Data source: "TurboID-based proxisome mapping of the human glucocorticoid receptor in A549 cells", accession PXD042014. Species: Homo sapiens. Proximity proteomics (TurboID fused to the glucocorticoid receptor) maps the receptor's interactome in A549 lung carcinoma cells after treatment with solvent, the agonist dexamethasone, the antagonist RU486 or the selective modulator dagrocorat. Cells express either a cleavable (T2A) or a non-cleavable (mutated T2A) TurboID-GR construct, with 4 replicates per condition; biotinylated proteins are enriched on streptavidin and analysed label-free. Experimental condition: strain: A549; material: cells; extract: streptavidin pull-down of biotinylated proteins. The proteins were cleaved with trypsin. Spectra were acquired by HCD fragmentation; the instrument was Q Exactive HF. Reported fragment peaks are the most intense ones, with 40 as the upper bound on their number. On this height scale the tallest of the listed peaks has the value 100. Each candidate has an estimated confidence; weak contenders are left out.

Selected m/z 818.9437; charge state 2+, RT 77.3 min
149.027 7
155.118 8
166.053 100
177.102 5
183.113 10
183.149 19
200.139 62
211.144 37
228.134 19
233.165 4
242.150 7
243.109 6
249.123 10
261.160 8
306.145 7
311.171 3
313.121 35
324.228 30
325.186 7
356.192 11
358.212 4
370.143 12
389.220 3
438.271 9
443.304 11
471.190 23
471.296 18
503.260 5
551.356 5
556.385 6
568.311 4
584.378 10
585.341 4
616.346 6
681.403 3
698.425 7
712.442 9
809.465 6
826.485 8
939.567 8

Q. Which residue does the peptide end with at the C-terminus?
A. That is methionine (M).

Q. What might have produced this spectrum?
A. NIPLLFLQNITGFM(ox)
Estimated probability: 98%

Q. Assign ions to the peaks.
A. 166.053 (y1), 183.149 (int IP-CO), 200.139 (a2), 211.144 (int IP), 228.134 (b2), 233.165 (int LF-CO), 242.150 (int LQ), 243.109 (int QN), 249.123 (y2-CH4SO), 261.160 (int LF), 306.145 (y3-CH4SO), 313.121 (y2), 324.228 (int IPL), 325.186 (b3), 356.192 (int LQN), 370.143 (y3), 389.220 (int FLQ), 438.271 (b4), 471.190 (y4), 471.296 (int PLLF), 503.260 (int FLQN), 551.356 (b5), 584.378 (int PLLFL), 681.403 (b6-NH3), 698.425 (b6), 712.442 (int PLLFLQ), 939.567 (b8)

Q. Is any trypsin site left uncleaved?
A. None were missed.

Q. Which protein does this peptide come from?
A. Methylcrotonoyl-CoA carboxylase beta chain, mitochondrial (MCCC2, Q9HCC0), residues 395 to 408.

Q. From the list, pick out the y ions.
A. y1, y2, y3 and y4.